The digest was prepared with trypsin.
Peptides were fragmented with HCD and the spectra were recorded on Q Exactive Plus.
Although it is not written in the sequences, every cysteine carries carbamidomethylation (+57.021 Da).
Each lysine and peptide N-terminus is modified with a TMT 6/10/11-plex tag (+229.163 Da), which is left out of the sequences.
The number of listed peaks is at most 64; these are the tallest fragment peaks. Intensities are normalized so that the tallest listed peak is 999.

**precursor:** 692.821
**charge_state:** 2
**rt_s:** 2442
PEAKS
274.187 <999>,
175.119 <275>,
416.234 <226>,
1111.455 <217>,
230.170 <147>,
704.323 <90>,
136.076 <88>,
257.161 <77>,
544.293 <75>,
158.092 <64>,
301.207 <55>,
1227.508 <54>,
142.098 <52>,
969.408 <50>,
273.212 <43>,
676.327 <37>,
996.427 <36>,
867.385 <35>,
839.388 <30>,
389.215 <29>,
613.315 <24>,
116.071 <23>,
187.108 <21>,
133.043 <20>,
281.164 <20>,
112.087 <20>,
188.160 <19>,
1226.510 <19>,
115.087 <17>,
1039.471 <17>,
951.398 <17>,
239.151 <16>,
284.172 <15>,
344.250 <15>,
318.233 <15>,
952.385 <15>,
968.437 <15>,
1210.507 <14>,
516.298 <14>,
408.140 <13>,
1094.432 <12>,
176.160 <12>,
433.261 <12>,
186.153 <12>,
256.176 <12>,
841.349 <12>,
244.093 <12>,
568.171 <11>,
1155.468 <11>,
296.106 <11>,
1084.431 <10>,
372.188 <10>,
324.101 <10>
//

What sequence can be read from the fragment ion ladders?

Neutral precursor mass: 1383.627 Da, from m/z 692.821 at charge 2+.

Take water plus a proton (19.018) as the start and read the y series from the C-terminus:
y1 175.119: +156.101 = R
y2 274.187: +99.068 = V
y3 389.215: +115.028 = D
y? 841.349: +452.134 = a stretch of undetermined residues
y? 969.408: +128.059 = Q
y? 1084.431: +115.023 = D
What is left from the last y ion to MH+: 300.20 = A with the terminal +229.16

b fragments, read from the N-terminus, starting with one proton (1.007):
b1 301.207: +300.200 = A with the terminal +229.16
b2 416.234: +115.027 = D
b3 544.293: +128.059 = Q
b4 704.323: +160.030 = C(+57.02)
b5 867.385: +163.062 = Y
b6 996.427: +129.042 = E
b7 1111.455: +115.028 = D
Step from the last b ion to MH+ less water: 255.17 = a gap that may be R + V (this step gives no order)

So the match is ADQCYEDVR, and its mass works out to 1383.629 Da.

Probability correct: 0.99
Peaks accounted for:
| m/z | ion |
|---|---|
| 175.119 | y(1) |
| 274.187 | y(2) |
| 389.215 | y(3) |
| 841.349 | y(6) |
| 969.408 | y(7) |
| 1084.431 | y(8) |
| 301.207 | b(1) |
| 416.234 | b(2) |
| 544.293 | b(3) |
| 704.323 | b(4) |
| 867.385 | b(5) |
| 996.427 | b(6) |
| 1111.455 | b(7) |
| 158.092 | y(1)-NH3 |
| 256.176 | y(2)-H2O |
| 257.161 | y(2)-NH3 |
| 372.188 | y(3)-NH3 |
| 951.398 | y(7)-H2O |
| 952.385 | y(7)-NH3 |
| 1094.432 | b(7)-NH3 |
| 273.212 | a(1) |
| 516.298 | a(3) |
| 676.327 | a(4) |
| 839.388 | a(5) |
| 968.437 | a(6) |
| 244.093 | DQ internal |
| 296.106 | CY-CO internal |
| 324.101 | CY internal |
| 408.140 | YED internal |
| 568.171 | CYED internal |
| 112.087 | imm R-NH3 |
| 133.043 | imm C(cam) |
| 136.076 | imm Y |
| 230.170 | tag ion |